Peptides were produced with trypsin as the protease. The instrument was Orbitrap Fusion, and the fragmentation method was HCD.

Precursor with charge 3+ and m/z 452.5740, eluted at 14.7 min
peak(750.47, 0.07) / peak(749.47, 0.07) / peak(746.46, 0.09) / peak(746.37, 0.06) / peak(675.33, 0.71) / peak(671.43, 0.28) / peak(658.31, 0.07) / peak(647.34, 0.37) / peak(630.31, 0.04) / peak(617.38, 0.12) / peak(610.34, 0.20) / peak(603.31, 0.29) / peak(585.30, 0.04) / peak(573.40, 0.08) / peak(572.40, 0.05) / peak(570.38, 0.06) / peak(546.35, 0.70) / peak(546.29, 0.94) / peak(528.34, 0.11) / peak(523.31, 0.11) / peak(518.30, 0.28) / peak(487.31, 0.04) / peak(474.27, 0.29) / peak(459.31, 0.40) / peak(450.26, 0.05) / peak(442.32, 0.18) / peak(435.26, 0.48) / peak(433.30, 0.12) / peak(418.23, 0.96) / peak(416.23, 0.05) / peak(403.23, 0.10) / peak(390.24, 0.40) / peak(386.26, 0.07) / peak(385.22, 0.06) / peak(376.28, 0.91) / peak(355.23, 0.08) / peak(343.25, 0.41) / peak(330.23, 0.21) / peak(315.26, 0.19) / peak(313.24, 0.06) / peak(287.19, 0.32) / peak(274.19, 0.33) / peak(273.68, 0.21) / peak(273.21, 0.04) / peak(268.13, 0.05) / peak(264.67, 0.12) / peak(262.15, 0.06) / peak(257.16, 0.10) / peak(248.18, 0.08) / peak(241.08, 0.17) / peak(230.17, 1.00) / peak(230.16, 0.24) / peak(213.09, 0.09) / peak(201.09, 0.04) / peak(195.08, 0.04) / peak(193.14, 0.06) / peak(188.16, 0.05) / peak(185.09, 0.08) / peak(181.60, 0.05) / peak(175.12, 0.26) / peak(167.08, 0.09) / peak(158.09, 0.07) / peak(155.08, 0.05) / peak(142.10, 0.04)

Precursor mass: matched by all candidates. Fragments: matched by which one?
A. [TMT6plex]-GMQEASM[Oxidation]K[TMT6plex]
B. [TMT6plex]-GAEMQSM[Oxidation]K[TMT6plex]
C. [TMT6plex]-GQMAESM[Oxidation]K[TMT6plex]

[TMT6plex]-GMQEASM[Oxidation]K[TMT6plex], choice A.

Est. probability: 0.99
Fragment annotation: tag ion (230.17); b2 (418.23); b3 (546.29); y1 (376.28); b4 (675.33); y3-64 (546.35); y2-64 (459.31); a2 (390.24); a4 (647.34); b1 (287.19); a3 (518.30); y3 (610.34); y4-64 (617.38); y2 (523.31); b4-17 (658.31); b5 (746.37)